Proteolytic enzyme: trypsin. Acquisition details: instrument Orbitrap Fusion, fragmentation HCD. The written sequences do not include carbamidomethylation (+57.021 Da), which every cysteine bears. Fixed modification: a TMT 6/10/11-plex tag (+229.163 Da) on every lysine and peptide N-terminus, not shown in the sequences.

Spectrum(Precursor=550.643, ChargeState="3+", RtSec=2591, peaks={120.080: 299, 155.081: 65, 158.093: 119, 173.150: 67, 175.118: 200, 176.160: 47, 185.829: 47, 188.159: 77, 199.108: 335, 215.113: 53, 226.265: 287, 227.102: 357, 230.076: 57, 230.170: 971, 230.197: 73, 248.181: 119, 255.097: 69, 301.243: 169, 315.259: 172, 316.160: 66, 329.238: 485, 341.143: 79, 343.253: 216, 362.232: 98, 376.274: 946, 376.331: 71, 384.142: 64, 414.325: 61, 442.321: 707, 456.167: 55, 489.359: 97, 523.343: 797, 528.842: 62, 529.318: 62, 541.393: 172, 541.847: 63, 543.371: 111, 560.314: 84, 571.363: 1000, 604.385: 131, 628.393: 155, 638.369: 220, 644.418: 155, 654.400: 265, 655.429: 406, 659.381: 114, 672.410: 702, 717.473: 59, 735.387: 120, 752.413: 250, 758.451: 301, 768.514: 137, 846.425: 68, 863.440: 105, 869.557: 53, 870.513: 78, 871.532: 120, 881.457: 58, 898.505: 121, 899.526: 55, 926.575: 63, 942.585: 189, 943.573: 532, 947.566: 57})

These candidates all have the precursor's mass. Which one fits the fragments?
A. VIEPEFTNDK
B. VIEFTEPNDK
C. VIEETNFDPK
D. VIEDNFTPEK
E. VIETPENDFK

Final answer: E, VIETPENDFK. b and y ions matched: 4 for A, 4 for B, 4 for C, 4 for D and 10 for E.

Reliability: firm
Matched peaks: 376.27 y1 | 523.34 y2 | 638.37 y3 | 752.41 y4 | 881.46 y5 | 329.24 b1 | 442.32 b2 | 571.36 b3 | 672.41 b4 | 898.51 b6 | 735.39 y4-NH3 | 863.44 y5-H2O | 654.40 b4-H2O | 301.24 a1 | 414.33 a2 | 543.37 a3 | 644.42 a4 | 870.51 a6 | 199.11 internal TP | 227.10 internal PE | 230.08 internal ND | 341.14 internal PEN | 120.08 Imm-F | 230.17 intact tag